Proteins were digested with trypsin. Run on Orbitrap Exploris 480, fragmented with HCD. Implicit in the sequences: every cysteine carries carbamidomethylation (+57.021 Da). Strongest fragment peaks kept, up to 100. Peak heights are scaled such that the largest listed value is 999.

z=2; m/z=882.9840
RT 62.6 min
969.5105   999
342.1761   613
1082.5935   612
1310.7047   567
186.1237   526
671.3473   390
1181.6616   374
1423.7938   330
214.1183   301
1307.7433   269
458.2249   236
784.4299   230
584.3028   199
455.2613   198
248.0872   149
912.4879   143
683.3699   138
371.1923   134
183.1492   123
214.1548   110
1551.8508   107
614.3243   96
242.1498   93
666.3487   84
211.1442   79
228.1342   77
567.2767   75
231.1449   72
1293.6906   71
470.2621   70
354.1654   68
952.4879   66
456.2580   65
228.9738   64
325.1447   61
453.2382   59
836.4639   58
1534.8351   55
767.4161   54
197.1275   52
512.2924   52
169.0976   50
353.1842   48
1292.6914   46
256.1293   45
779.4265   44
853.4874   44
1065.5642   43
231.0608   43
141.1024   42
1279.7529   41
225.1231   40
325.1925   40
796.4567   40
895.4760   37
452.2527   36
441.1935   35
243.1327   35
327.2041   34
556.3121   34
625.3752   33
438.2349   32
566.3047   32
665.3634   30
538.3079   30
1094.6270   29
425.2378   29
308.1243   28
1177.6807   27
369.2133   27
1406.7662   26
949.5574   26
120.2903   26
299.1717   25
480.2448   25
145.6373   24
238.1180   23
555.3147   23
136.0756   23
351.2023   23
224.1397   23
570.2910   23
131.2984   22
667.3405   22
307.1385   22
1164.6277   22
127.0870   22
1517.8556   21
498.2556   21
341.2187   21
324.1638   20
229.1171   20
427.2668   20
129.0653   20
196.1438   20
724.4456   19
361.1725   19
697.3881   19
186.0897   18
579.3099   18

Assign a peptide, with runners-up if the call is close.
1. NVQIEVLGQIGRPIND 99%

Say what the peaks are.
183.1492 [internal PI-CO], 186.1237 [a2], 211.1442 [internal PI], 214.1183 [b2], 214.1548 [internal QI-CO], 225.1231 [internal IE-H2O], 228.1342 [internal VQ], 229.1171 [internal EV], 231.0608 [y2-NH3], 242.1498 [internal QI], 243.1327 [internal IE], 248.0872 [y2], 299.1717 [internal LGQ], 324.1638 [b3-H2O], 341.2187 [internal VQI], 342.1761 [b3], 353.1842 [internal QIE-H2O], 361.1725 [y3], 371.1923 [internal QIE], 427.2668 [a4], 438.2349 [b4-NH3], 441.1935 [y4-NH3], 455.2613 [b4], 458.2249 [y4], 470.2621 [internal VQIE], 556.3121 [a5], 567.2767 [b5-NH3], 584.3028 [b5], 614.3243 [y5], 665.3634 [b6-H2O], 666.3487 [b6-NH3], 671.3473 [y6], 683.3699 [b6], 779.4265 [b7-NH3], 784.4299 [y7], 796.4567 [b7], 912.4879 [y8], 952.4879 [y9-NH3], 969.5105 [y9], 1065.5642 [y10-NH3], 1082.5935 [y10], 1094.6270 [b10], 1164.6277 [y11-NH3], 1181.6616 [y11], 1279.7529 [a12], 1292.6914 [y12-H2O], 1293.6906 [y12-NH3], 1307.7433 [b12], 1310.7047 [y12], 1406.7662 [y13-NH3], 1423.7938 [y13], 1551.8508 [y14]

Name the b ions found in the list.
b2, b3, b4, b5, b6, b7, b10 and b12.

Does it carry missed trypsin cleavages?
No missed sites.